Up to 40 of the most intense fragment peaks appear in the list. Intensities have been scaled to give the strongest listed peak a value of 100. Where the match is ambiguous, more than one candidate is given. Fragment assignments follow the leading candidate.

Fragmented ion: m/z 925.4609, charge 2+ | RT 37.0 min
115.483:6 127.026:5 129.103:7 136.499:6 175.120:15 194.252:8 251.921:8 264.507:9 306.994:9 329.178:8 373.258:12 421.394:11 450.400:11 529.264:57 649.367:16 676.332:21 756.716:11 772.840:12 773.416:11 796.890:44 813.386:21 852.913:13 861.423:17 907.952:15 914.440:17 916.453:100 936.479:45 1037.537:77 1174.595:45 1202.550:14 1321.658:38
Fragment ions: 175.12 y1+ +R; 373.26 y3+ +VV; 649.37 y5+ +FE; 936.48 y8+ +SAE; 1037.54 y9+ +T; 1174.60 y10+ +H; 1321.66 y11+ +F; 796.89 y14++ +GVD; 861.42 y15++ +E; 529.26 b5+; 676.33 b6+ +F; 813.39 b7+ +H; 914.44 b8+ +T; 916.45 prec-H2O++
Leading candidate: KEGVDFHTSAEFEVVR, near certain
Theoretical neutral mass: 1848.9006 Da | Mass error: +3.6 ppm | Share of listed intensity explained: 76% | Measured neutral mass: 1848.907 Da | Order taken from the database: G3-D5, S9-E11, F12-E13

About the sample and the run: The sample was sourced from Homo sapiens. The protease used was trypsin. The fragmentation method was HCD.